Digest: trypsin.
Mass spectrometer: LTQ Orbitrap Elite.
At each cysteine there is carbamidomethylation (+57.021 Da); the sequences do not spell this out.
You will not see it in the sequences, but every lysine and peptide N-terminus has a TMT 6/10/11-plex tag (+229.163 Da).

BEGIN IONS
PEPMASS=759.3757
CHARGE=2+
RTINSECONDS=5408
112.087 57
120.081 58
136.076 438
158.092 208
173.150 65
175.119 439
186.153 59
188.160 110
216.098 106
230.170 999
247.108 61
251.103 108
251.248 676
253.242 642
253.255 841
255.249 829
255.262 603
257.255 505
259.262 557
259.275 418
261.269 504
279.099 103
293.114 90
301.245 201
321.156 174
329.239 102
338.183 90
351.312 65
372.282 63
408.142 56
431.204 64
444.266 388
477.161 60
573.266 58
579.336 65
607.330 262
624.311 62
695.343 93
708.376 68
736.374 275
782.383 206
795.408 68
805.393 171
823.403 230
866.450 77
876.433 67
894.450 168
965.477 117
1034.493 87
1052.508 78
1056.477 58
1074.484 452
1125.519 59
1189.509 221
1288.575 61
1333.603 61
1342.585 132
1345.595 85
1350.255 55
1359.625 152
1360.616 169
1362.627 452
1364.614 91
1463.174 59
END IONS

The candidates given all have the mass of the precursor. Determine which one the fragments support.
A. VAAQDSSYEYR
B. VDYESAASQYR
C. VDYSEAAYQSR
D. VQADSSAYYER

Select B (VDYESAASQYR).

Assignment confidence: firm
Peaks accounted for: 112.09: Imm-R-NH3, 136.08: Imm-Y, 158.09: y1-NH3, 175.12: y1, 230.17: cleaved tag, 301.25: a1, 321.16: y2-NH3, 329.24: b1, 338.18: y2, 408.14: int. DYE, 444.27: b2, 579.34: a3, 607.33: b3, 624.31: y5, 695.34: y6, 708.38: a4, 736.37: b4, 782.38: y7, 795.41: a5, 805.39: b5-H2O, 823.40: b5, 866.45: a6, 876.43: b6-H2O, 894.45: b6, 965.48: b7, 1034.49: b8-H2O, 1052.51: b8, 1056.48: y9-H2O, 1074.48: y9, 1189.51: y10